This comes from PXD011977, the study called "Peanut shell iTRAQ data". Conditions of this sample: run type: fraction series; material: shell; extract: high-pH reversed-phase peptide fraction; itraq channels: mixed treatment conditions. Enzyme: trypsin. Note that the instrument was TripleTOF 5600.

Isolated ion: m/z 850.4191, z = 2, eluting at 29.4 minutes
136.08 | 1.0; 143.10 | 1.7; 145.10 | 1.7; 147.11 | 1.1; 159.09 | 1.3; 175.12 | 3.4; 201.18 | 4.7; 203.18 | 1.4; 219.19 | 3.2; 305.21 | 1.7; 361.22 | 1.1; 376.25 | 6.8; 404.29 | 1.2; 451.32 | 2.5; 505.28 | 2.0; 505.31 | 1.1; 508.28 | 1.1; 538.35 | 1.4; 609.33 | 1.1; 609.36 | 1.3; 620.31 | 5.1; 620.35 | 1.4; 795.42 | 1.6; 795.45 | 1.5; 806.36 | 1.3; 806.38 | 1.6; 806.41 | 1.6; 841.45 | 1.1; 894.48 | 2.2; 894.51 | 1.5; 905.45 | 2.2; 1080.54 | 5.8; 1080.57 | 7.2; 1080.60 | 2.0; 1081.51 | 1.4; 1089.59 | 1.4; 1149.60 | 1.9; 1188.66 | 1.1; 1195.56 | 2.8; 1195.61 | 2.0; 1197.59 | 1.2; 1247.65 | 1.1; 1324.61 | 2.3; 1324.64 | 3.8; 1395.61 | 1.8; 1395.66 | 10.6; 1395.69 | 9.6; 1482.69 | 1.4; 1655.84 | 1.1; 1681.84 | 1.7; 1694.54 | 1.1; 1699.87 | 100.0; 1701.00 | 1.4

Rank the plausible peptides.
(+304.21)-AEDGEVWTFSVR
Reliability: 99%

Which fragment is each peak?
- y1+, 175.12
- y3+, 361.22
- y4+, 508.28
- y5+, 609.33
- y6+, 795.42
- y7+, 894.48
- y9+, 1080.54
- y10+, 1195.56
- y11+, 1324.61
- b1+, 376.25
- b2+, 505.28
- b3+, 620.31
- b5+, 806.38
- b6+, 905.45
- intact tag, 305.21